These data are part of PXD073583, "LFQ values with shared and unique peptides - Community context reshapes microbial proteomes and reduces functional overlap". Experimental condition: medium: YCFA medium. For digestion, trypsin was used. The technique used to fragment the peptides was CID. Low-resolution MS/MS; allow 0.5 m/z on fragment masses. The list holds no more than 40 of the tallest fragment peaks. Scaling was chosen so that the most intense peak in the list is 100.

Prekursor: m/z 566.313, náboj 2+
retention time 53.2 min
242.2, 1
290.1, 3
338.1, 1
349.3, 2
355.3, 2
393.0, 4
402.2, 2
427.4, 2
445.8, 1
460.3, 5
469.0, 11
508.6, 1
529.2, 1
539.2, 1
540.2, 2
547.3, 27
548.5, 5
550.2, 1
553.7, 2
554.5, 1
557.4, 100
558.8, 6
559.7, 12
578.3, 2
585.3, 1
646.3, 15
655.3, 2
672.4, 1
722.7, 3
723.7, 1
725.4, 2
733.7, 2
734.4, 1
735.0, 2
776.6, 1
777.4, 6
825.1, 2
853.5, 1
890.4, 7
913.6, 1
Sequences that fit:
#1 QLLMVSGIDR (confidence 0.99)
Elemental formula: C48H86N14O15S | Monoisotopic mass: 1130.6118 Da | Explained intensity: 68% | Backbone bonds with an ion: 6 of 9 | Protein: Aspartate--tRNA ligase (aspS, A0A1M6BWM7) | Taxon: Butyrivibrio fibrisolvens | Neutral mass: 1130.611 Da
Identified fragments: 290.1: y2, 460.3: y4, 547.3: y5, 548.5: y5 M+1, 557.4: parent-H2O^2+, 646.3: y6, 777.4: y7, 890.4: y8